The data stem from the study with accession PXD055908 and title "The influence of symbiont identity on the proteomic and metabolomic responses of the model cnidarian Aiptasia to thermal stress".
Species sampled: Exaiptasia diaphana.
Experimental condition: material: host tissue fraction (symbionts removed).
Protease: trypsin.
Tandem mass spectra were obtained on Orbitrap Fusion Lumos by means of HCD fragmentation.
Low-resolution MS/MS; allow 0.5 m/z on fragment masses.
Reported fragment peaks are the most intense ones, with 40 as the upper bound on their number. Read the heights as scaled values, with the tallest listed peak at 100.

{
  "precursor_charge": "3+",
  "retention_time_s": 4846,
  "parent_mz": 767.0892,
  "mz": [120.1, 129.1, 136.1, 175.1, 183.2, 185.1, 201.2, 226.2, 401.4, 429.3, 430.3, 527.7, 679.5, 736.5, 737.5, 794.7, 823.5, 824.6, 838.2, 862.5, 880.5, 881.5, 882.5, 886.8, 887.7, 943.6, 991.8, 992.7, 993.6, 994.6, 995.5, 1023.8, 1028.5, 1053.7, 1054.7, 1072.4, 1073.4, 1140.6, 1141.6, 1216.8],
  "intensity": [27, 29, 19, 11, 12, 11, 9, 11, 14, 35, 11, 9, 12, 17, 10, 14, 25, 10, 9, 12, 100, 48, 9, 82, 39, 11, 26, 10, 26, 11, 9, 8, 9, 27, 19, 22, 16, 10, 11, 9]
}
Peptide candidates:
  [Carbamidomethyl]-VPTGLEDVSKYPALLEELLR (tentative)
Measured neutral mass: 2298.246 Da
Explained peaks: a1 (129.1); Y immonium (136.1); y1 (175.1); y3^2 (201.2); a2 (226.2); y3 (401.4); y14^2 (823.5); y18^2 (1023.8); y9 (1053.7); y9+i (1054.7); y19^2 (1072.4); y10 (1216.8)